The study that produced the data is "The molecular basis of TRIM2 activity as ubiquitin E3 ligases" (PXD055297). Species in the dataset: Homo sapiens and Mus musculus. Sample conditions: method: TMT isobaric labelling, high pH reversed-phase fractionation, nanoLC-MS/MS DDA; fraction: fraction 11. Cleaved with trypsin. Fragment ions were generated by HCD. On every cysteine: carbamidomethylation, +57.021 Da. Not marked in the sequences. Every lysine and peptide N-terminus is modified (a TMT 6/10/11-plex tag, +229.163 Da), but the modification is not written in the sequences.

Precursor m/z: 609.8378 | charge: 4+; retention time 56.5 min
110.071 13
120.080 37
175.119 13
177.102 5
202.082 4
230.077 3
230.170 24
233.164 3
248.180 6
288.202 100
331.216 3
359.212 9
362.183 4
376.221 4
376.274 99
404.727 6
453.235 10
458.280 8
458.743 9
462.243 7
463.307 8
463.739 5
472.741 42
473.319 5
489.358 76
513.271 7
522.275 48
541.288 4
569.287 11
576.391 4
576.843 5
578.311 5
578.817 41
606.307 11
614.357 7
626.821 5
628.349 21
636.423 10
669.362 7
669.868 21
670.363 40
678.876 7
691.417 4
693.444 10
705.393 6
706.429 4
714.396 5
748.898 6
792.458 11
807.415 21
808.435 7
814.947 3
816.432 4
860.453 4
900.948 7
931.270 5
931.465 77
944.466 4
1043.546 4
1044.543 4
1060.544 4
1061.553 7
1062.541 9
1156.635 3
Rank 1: EVPDHHVLVTASNDGFIK, very high
Molecular formula: C104[13C]8H176N26[15N]2O32 | Calculated monoisotopic mass: 2435.3215 Da | Mass error: +0.3 ppm | Bond coverage: 14 of 17 | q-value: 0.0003 | Protein match: p21-activated protein kinase-interacting protein 1 (Pak1ip1, Q9DCE5) | Taxon: Mus musculus | Neutral mass: 2435.322 Da | Stretches of unproven order: P3-D4, S12-D14
Explained peaks:
110.071 immonium H
120.080 immonium F
202.082 SN internal
230.077 ND internal
230.170 tag ion
331.216 a1
359.212 b1
376.274 y1
458.280 b2
463.739 b6-H2O 2+
472.741 b6 2+
489.358 y2
513.271 b7-H2O 2+
522.275 b7 2+
578.817 b8 2+
628.349 b9 2+
636.423 y3
669.868 b10-H2O 2+
670.363 b4
678.876 b10 2+
693.444 y4
705.393 b11-H2O 2+
714.396 b11 2+
748.898 b12-H2O 2+
807.415 b5
900.948 b15 2+
944.466 b6
1043.546 b7
1044.543 b7 13C
1156.635 b8